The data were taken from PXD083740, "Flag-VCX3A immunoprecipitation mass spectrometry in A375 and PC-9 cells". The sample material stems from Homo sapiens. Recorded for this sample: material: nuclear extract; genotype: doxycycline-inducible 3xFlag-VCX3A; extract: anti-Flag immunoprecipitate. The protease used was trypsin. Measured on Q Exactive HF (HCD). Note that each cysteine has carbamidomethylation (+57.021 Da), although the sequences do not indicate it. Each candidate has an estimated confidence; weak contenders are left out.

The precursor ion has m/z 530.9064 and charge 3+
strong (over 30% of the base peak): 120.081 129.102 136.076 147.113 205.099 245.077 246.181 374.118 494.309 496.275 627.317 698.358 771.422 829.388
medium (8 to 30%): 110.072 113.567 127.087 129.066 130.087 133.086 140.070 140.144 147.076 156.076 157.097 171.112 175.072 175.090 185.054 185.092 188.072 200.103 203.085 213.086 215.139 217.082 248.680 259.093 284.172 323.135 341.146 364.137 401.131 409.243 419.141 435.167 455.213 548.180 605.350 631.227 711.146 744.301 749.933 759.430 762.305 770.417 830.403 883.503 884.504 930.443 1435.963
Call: SSDEELTMAMSYVK
Estimated confidence: 0.99
Formula: C66H107N15O26S2 | Calculated monoisotopic mass: 1589.6953 Da | Intensity explained: 55% | Bonds covered: 11 of 13 | Taxon: Homo sapiens | Precursor neutral mass: 1589.697 Da
Interpreted peaks:
698.358  y6
627.317  y5
496.275  y4
147.113  y1
829.388  y7
246.181  y2
374.118  internal-DEE
136.076  Y immonium
245.077  internal-DE
129.102  y1-H2O
147.076  a2
130.087  y1-NH3
259.093  internal-EE
930.443  y8
175.090  internal-MA-CO
548.180  b5
203.085  internal-MA
409.243  y3
419.141  b4
215.139  internal-LT
175.072  b2
744.301  b7-H2O
762.305  b7
401.131  b4-H2O
217.082  internal-DE-CO